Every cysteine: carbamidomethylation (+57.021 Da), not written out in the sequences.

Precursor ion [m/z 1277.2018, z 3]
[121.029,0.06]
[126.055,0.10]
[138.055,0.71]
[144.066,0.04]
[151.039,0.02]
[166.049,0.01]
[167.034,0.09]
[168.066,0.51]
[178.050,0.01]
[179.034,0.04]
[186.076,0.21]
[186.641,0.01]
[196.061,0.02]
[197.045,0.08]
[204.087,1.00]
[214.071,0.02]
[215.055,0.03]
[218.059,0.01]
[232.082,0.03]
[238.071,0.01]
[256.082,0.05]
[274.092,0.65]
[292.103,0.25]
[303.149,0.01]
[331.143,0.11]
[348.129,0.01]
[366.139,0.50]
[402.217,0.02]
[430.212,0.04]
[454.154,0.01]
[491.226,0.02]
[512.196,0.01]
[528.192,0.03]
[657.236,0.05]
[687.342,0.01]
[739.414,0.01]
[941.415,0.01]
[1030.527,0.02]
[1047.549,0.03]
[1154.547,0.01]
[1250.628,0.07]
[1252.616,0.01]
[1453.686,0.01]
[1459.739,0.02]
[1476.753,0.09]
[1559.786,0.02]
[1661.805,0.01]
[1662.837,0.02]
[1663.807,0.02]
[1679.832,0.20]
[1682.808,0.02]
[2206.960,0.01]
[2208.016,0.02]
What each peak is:
y9 1047.549
b2 218.059
b3 331.143
b4 430.212
b7 739.414
y9-17 1030.527
a3 303.149
a4 402.217
HexNAc fragment 138.055
HexNAc fragment 144.066
HexNAc-2H2O 168.066
HexNAc-H2O 186.076
HexNAc 204.087
NeuAc-H2O 274.092
NeuAc 292.103
HexHexNAc 366.139
HexHexNAcFuc 512.196
Hex2HexNAc 528.192
HexHexNAcNeuAc 657.236
Y0 1476.753
Y1 1679.832
Match: CGLVPVLAENYN(HexNAc4Hex5Fuc1NeuAc2)K isolated at M+2 (good)
Cleavages seen: 4 of 12 | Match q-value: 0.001 | Protein: Serotransferrin (TF, P02787) | Location: 421-433 | Order not fixed by the main ion series: C1-G2, P5-L7, A8-K13

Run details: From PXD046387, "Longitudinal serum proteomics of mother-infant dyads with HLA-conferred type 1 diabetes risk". The sample was taken from Homo sapiens. Experimental condition: material: serum; clinical group: HLA-conferred type 1 diabetes risk. Peptides were generated by digestion with trypsin. Acquisition: HCD on Q Exactive HF.